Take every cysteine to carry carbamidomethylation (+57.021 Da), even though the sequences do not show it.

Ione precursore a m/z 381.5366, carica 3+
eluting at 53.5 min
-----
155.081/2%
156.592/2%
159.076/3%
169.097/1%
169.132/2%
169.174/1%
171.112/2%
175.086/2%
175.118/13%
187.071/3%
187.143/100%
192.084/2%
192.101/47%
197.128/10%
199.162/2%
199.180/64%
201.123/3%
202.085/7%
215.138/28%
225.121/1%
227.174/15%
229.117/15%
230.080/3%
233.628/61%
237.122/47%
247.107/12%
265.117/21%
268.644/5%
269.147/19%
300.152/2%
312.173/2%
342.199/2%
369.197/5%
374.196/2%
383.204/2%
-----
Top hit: YTIIDAPGHR [confident]
Modified residues: none | Formula: C51H79N15O15 | Mass error: -0.0 ppm | Intensity explained: 38% | Backbone bonds with an ion: 7 of 9 | Neutral mass: 1141.588 Da | Order not fixed by the main ion series: Y1-T2, I4-D5
Peak labels: 156.592 y2^2 | 175.118 y1 | 233.628 y4^2 | 237.122 a2 | 247.107 b2-H2O | 265.117 b2 | 269.147 y5^2 | 300.152 IDA internal | 312.173 y2 | 342.199 IID internal | 369.197 y3 | 374.196 y7-H2O^2 | 383.204 y7^2

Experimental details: The protease used was trypsin. The mass spectrometer used for acquisition was Q Exactive.